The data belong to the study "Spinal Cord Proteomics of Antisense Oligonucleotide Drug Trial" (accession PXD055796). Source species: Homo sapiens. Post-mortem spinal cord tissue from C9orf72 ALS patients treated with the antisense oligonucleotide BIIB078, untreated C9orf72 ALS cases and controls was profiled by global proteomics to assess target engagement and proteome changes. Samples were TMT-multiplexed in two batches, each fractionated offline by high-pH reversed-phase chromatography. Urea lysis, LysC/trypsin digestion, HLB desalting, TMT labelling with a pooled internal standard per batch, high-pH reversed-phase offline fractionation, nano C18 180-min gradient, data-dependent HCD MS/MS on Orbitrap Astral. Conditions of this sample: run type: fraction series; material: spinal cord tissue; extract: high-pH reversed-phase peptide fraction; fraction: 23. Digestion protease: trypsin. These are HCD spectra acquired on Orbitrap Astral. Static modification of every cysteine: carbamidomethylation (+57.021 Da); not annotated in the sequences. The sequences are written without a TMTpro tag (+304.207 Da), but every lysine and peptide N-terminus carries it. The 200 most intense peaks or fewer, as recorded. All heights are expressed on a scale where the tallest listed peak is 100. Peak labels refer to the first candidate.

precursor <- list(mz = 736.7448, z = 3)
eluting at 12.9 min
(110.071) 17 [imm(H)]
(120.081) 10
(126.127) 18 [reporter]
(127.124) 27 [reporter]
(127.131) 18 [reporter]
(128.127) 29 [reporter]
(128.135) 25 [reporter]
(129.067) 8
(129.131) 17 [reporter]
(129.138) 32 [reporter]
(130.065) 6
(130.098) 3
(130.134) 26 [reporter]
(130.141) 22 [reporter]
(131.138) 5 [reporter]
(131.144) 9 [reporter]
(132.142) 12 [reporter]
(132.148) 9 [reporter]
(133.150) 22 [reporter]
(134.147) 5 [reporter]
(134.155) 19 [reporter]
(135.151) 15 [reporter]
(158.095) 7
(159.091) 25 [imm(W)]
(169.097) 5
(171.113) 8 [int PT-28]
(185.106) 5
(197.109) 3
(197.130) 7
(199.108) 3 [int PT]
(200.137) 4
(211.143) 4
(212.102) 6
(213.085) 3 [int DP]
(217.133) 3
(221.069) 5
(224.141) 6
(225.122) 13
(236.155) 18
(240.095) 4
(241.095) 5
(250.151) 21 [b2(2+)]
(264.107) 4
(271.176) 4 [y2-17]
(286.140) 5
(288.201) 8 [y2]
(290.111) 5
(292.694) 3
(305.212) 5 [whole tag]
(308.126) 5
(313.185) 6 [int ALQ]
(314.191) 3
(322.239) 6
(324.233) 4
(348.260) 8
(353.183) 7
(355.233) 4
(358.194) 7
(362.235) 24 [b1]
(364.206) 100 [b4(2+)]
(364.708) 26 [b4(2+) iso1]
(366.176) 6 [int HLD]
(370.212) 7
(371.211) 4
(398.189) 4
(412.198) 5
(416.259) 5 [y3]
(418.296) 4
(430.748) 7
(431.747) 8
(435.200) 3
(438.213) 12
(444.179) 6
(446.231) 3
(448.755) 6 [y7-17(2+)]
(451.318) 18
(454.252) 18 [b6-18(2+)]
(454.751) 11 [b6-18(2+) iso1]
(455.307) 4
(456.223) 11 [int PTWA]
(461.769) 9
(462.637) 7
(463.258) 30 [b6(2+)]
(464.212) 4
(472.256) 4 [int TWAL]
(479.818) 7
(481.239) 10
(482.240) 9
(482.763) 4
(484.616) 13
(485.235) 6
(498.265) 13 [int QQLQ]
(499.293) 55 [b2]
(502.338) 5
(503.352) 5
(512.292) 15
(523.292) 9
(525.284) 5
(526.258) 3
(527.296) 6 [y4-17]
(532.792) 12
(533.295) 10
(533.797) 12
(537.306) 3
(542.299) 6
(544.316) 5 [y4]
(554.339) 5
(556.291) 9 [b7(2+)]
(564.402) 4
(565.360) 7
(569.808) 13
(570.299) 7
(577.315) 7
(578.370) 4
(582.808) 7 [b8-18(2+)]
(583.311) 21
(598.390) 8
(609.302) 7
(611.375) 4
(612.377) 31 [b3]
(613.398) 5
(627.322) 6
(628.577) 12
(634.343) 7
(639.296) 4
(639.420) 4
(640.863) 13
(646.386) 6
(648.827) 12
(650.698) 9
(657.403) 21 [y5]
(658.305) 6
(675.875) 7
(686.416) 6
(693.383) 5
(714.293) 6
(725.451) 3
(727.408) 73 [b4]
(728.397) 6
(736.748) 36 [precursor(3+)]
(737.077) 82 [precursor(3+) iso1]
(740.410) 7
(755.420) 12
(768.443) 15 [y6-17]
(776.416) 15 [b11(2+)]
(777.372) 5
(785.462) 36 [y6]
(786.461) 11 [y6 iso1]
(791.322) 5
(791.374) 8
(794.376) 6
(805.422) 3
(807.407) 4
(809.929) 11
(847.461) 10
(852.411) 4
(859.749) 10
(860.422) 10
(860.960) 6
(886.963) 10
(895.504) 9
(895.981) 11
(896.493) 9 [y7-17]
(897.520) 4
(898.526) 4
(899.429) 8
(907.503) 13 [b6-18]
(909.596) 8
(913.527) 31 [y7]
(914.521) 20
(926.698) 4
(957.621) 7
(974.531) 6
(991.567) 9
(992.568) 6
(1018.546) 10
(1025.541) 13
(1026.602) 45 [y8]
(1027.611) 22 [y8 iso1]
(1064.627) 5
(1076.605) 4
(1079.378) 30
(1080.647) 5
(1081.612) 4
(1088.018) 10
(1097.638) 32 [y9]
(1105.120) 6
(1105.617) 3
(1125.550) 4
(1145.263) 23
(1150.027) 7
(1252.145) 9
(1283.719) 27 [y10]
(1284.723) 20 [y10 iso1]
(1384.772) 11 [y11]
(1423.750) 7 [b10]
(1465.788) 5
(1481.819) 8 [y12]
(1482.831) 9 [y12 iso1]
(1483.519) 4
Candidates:
  GHLDPTWALQQLQQLR	99%
PTMs: only the fixed ones; Chemical formula: C93[13C]7H159N27[15N]2O27; Calculated mass: 2207.2136 Da; Precursor mass error: -0.5 ppm; Share of listed intensity explained: 57%; Backbone bonds with an ion: 14 of 15; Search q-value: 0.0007; Protein: Epididymis-specific alpha-mannosidase (MAN2B2, Q9Y2E5); Neutral mass: 2207.213 Da